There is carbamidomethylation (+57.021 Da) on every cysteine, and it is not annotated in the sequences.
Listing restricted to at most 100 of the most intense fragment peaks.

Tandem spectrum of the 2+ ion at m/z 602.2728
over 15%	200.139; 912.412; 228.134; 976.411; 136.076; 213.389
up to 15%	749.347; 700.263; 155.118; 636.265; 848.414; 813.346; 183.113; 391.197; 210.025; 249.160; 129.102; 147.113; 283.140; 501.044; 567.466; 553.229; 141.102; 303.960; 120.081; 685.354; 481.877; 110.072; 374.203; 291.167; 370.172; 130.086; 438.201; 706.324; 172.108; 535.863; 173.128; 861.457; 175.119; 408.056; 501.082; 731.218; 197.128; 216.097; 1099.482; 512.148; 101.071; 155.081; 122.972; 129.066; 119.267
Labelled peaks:
129.102  y1-H2O
130.086  y1-NH3
136.076  immonium Y
147.113  y1
200.139  a2
228.134  b2
291.167  y3
374.203  y4-CH4SO
391.197  b3
438.201  y4
553.229  y5
636.265  y6-CH4SO
700.263  y6
749.347  y7-CH4SO
813.346  y7
912.412  y8-CH4SO
976.411  y8
Leading candidate: NIYLM(ox)DM(ox)SGK
Confidence in the match: 99%
PTMs: oxidation on M5 and oxidation on M7 | Calculated mass: 1202.5311 Da | Precursor mass error: -0.1 ppm | Intensity explained: 67% | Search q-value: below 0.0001 | Order taken from the database: N1-I2, S8-G9

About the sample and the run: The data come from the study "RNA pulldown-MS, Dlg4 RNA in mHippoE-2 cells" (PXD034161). The origin of the sample is Mus musculus. The sample: strain: mHippoE-2; material: hippocampal cell line lysate; extract: RNA pulldown, streptavidin-agarose, biotin elution. The protein sample was treated with trypsin for digestion. The experiment used Q Exactive HF as its mass spectrometer.